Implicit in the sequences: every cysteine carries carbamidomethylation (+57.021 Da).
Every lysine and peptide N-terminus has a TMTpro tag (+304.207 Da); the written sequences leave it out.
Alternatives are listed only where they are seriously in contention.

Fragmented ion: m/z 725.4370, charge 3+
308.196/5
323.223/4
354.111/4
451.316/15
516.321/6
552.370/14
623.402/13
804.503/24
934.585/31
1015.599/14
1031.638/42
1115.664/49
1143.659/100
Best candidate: RMVIPNQPPLTATK
Estimated confidence: 0.99
Modified residues: only the fixed ones | Theoretical neutral mass: 2173.2902 Da | Error: -0.5 ppm | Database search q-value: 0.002 | Neutral mass: 2173.289 Da | Order not shown by the fragments: R1-I4, P5-N6, P9-T11
Peak labels: 451.316 = y1+, 552.370 = y2+, 623.402 = y3+, 934.585 = y6+, 1031.638 = y7+, 516.321 = y7++, 804.503 = b4+, 1015.599 = b6+, 1143.659 = b7+, 1115.664 = a7+, 308.196 = int(PPL)

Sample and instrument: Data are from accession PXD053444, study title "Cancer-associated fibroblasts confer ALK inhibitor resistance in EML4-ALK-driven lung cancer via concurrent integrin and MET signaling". Taxonomy: Homo sapiens. Sample details: run type: fraction series; extract: whole proteome (no phospho-enrichment); tmt channels: vehicle (DMSO) or ALK inhibitor (AL1), monoculture or coculture with fibroblasts, 4 replicates each; fraction: 24. Proteolysis: trypsin. Measured on Q Exactive.